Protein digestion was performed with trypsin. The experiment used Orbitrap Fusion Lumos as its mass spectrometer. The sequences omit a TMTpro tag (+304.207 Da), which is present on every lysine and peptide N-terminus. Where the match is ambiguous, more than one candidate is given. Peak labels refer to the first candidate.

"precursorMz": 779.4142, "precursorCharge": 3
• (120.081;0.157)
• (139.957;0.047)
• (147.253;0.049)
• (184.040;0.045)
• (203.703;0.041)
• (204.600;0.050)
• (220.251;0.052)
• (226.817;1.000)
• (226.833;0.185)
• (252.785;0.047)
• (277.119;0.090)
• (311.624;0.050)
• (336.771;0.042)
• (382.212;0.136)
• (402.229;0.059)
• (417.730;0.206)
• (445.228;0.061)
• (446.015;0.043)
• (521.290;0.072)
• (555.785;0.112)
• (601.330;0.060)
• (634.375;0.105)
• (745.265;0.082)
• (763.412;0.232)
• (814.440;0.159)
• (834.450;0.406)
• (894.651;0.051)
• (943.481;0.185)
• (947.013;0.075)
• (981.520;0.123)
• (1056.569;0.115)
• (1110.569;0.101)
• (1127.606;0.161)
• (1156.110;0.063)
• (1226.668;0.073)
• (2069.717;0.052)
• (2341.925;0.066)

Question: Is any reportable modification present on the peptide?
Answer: None to report.

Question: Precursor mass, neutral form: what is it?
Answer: That works out to 2335.221 Da: (m/z − 1.00728) × 3.

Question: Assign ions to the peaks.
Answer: 445.228 [y4]; 601.330 [y5 +R]; 814.440 [y7 +NV]; 943.481 [y8 +E]; 1056.569 [y9 +L]; 1127.606 [y10 +A]; 1226.668 [y11 +V]; 521.290 [b2 +SE]; 634.375 [b3 +L]; 763.412 [b4 +E]; 834.450 [b5 +A]; 981.520 [b6 +F]; 1110.569 [b7 +E]; 555.785 [y10-NH3++]; 277.119 [internal-FE]; 120.081 [Imm-F]

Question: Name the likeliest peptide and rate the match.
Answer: SELEAFEVALENVRPTVE
Estimated confidence: high

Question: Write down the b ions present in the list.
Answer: b2, b3, b4, b5, b6 and b7.

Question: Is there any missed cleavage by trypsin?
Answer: None were missed.

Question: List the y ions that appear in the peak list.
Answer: y4, y5, y7, y8, y9, y10 and y11.